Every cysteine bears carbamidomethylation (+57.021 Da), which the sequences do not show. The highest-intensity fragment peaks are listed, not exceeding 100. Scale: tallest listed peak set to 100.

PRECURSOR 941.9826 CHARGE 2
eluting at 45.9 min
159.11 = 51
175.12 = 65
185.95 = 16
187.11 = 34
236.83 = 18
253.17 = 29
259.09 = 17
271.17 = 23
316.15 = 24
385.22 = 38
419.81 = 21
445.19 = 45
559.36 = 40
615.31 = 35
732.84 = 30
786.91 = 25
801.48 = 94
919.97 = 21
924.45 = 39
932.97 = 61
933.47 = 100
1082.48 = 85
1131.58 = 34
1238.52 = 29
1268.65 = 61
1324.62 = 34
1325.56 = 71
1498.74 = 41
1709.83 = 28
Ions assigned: 175.12 is y(1) +R | 559.36 is y(5) | 801.48 is y(7) +LE | 1131.58 is y(10) +SQD | 1268.65 is y(11) +H | 1498.74 is y(13) +TE | 385.22 is b(3) +LRD | 615.31 is b(5) +TE | 1082.48 is b(9) | 1324.62 is b(11) +LE | 271.17 is y(2)-NH3 | 253.17 is b(2)-NH3 | 732.84 is b(13)-H2O²⁺ | 932.97 is precursor-H2O²⁺ | 933.47 is precursor-NH3²⁺
First choice: LRDTEHSQDLESALIR
Estimated confidence: 90%
Calculated mass: 1881.9545 Da
Backbone bonds with an ion: 6 of 15
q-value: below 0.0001
Further peaks fit a co-eluting peptide: SVEELSSTECHQWYK (2+, m/z 941.92): 187.11 is b(2) | 316.15 is b(3) | 445.19 is b(4) | 1238.52 is y(9) | 1325.56 is y(10)

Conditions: The sample under study is from Homo sapiens. Protein cleavage by trypsin. MS instrument: Orbitrap Fusion Lumos.